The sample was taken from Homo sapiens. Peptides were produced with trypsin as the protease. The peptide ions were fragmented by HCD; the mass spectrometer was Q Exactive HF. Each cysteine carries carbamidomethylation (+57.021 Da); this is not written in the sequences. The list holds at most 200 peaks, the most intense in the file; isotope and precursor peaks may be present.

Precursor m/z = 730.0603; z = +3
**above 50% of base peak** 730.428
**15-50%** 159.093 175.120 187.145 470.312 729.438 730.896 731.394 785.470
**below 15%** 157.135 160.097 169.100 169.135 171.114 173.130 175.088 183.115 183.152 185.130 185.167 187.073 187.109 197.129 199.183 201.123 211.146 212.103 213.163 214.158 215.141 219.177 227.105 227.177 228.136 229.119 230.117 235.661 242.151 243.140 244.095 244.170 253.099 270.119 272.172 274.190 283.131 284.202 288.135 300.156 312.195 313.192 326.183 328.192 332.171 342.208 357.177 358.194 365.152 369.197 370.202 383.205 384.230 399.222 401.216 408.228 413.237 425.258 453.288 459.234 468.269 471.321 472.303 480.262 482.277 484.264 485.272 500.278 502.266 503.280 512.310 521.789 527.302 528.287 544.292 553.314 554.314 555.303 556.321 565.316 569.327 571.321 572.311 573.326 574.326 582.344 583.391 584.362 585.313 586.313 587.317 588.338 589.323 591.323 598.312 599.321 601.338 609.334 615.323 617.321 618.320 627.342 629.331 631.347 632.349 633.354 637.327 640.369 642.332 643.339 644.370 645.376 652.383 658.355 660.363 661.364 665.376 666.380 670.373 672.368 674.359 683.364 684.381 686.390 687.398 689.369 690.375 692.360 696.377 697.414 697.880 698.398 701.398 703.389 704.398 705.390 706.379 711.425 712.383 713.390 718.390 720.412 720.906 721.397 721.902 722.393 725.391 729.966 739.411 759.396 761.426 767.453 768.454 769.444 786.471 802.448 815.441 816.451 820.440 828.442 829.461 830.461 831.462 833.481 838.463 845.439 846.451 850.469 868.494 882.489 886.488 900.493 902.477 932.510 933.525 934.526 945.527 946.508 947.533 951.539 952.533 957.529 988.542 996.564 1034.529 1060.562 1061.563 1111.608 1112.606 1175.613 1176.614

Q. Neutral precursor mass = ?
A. Multiplying (m/z − 1.00728) by 3 gives a neutral mass of 2187.159 Da.

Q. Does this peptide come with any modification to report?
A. Yes. The peptide carries the following: oxidation on M12 and oxidation on W13.

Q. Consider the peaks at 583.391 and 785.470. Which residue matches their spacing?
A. They sit 202.079 apart, and that matches tryptophan (W) with oxidation (residue mass 202.074).

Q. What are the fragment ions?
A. 175.120 (y_1 +R); 274.190 (y_2 +V); 470.312 (y_4 +PV); 235.661 (y_4++); 583.391 (y_5 +L); 785.470 (y_6 +W[Oxidation]); 932.510 (y_7 +M[Oxidation]); 1060.562 (y_8 +Q); 1175.613 (y_9 +D); 696.377 (y_17+++); 215.141 (b_2 +TL); 401.216 (b_3 +W); 502.266 (b_4 +T); 601.338 (b_5 +V); 829.461 (b_7 +LD); 900.493 (b_8 +A); 453.288 (y_4-NH3); 996.564 (y_8-CH4SO); 197.129 (b_2-H2O); 383.205 (b_3-H2O); 484.264 (b_4-H2O); 882.489 (b_8-H2O); 187.145 (a_2); 300.156 (LDA internal); 357.177 (IDQ internal); 159.093 (imm. W); 160.097 (imm. W 13C); 485.272 (b_4-H2O 13C); 786.471 (y_6 13C); 830.461 (b_7 13C); 831.462 (b_7 13C2); 1061.563 (y_8 13C); 1176.614 (y_9 13C)

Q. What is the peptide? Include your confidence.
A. TLWTVLDAIDQM[Oxidation]W[Oxidation]LPVVR
Est. probability: 90%
Close rivals: none in contention